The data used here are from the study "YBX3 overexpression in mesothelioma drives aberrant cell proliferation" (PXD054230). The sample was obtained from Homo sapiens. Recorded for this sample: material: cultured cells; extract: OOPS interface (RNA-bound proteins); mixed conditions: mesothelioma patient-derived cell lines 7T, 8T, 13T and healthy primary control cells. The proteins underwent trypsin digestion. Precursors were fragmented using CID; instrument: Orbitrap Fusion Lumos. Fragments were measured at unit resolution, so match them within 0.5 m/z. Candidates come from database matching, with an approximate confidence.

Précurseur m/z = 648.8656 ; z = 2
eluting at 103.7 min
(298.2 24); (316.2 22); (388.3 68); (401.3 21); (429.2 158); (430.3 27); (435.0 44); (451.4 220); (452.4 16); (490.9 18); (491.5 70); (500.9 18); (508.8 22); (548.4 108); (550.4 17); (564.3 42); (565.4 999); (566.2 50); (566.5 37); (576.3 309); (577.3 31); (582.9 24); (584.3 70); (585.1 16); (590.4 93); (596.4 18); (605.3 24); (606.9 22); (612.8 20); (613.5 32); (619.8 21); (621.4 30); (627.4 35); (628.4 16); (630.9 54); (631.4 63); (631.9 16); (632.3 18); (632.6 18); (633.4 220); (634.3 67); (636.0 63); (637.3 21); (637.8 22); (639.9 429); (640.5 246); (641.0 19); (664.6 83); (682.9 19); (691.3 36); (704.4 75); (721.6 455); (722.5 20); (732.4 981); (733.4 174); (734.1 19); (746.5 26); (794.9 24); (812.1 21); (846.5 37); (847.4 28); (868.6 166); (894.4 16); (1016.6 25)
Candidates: {"[+42.0106]-SWLFGVNK[+304.2071]": "almost certain"}
Modified residues: acetylation on the N-terminus and a TMTpro tag on K8
Chemical formula: C56[13C]7H94N12[15N]2O15
Precursor error: -2.5 ppm
Share of listed intensity explained: 75%
Cleavages seen: 6 of 7
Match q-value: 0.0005
Organism: Homo sapiens
Stretches of unproven order: S1-W2
Peak identities: 565.4 (y2) | 732.4 (b6) | 721.6 (y4) | 639.9 (precursor-H2O++) | 576.3 (b4) | 451.4 (y1) | 633.4 (b5) | 733.4 (b6 isotope) | 868.6 (y5) | 429.2 (b3) | 548.4 (y2-NH3) | 664.6 (y3) | 491.5 (y6++) | 634.3 (b5 isotope) | 435.0 (y5++) | 846.5 (b7) | 577.3 (b4 isotope) | 430.3 (b3 isotope) | 298.2 (b2-H2O) | 316.2 (b2) | 401.3 (a3) | 722.5 (y4 isotope) | 452.4 (y1 isotope)